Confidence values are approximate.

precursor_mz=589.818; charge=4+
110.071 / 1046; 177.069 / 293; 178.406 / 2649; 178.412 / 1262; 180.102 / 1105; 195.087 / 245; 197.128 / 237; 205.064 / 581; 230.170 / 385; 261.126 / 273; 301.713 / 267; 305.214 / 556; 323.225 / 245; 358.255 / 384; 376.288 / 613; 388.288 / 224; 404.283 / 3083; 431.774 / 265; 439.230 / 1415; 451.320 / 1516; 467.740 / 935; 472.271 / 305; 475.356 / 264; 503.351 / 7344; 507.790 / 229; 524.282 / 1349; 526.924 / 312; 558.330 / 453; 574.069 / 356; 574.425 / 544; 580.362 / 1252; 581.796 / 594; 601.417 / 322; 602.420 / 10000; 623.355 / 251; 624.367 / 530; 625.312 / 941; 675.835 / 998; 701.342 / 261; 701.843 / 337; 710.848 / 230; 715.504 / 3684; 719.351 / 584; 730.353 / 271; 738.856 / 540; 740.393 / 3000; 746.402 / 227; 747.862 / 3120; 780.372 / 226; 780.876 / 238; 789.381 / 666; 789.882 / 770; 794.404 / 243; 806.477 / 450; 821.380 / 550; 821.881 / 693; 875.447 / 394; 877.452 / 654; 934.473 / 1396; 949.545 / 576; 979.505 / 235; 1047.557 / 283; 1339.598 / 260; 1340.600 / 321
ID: [+304.2071]-VVVLM[+15.9949]GSTSDLGHC[+57.0215]EK[+304.2071] (prob. 0.99)
Modified residues: a TMTpro tag on the N-terminus, oxidation on M5, carbamidomethylation on C14 and a TMTpro tag on K16; Monoisotopic mass: 2355.2423 Da; Matched intensity: 78%; Bond coverage: 15 of 15; Source protein: Bifunctional phosphoribosylaminoimidazole carboxylase/phosphoribosylaminoimidazole succinocarboxamide synthetase (PAICS, P22234); Location: 268-283
Ions assigned:
110.071 / 1046 = imm H; 177.069 / 293 = internal-M[+15.9949]G-CO; 178.406 / 2649 = none; 178.412 / 1262 = none; 180.102 / 1105 = none; 195.087 / 245 = internal-GH; 197.128 / 237 = none; 205.064 / 581 = internal-M[+15.9949]G; 230.170 / 385 = none; 261.126 / 273 = internal-LM[+15.9949]; 301.713 / 267 = none; 305.214 / 556 = tag ion; 323.225 / 245 = none; 358.255 / 384 = none; 376.288 / 613 = a1+; 388.288 / 224 = none; 404.283 / 3083 = b1+; 431.774 / 265 = none; 439.230 / 1415 = y4++; 451.320 / 1516 = y1+; 467.740 / 935 = y5++; 472.271 / 305 = none; 475.356 / 264 = a2+; 503.351 / 7344 = b2+; 507.790 / 229 = none; 524.282 / 1349 = y6++; 526.924 / 312 = none; 558.330 / 453 = none; 574.069 / 356 = none; 574.425 / 544 = a3+; 580.362 / 1252 = y2+; 581.796 / 594 = y7++; 601.417 / 322 = none; 602.420 / 10000 = b3+; 623.355 / 251 = none; 624.367 / 530 = none; 625.312 / 941 = y8++; 675.835 / 998 = y9++; 701.342 / 261 = none; 701.843 / 337 = none; 710.848 / 230 = none; 715.504 / 3684 = b4+; 719.351 / 584 = y10++; 730.353 / 271 = none; 738.856 / 540 = y11-H2O++; 740.393 / 3000 = y3+; 746.402 / 227 = none; 747.862 / 3120 = y11++; 780.372 / 226 = none; 780.876 / 238 = none; 789.381 / 666 = y12-CH4SO++; 789.882 / 770 = y12-CH4SO++ M+1; 794.404 / 243 = none; 806.477 / 450 = none; 821.380 / 550 = y12++; 821.881 / 693 = y12++ M+1; 875.447 / 394 = none; 877.452 / 654 = y4+; 934.473 / 1396 = y5+; 949.545 / 576 = none; 979.505 / 235 = none; 1047.557 / 283 = y6+; 1339.598 / 260 = none; 1340.600 / 321 = none

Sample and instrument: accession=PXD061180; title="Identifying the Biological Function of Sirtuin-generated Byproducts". Biological source: Homo sapiens. Conditions of this sample: strain: HCT116; material: cell lysate; extract: soluble fraction after 48-58 °C heat gradient; multiplexed treatments: water control, O-acetyl-ADP-ribose, ADP-ribose, nicotinamide, NAD, AMP (1 mM each). The digesting enzyme was trypsin. Instrument: Orbitrap Fusion Lumos (fragmentation by HCD).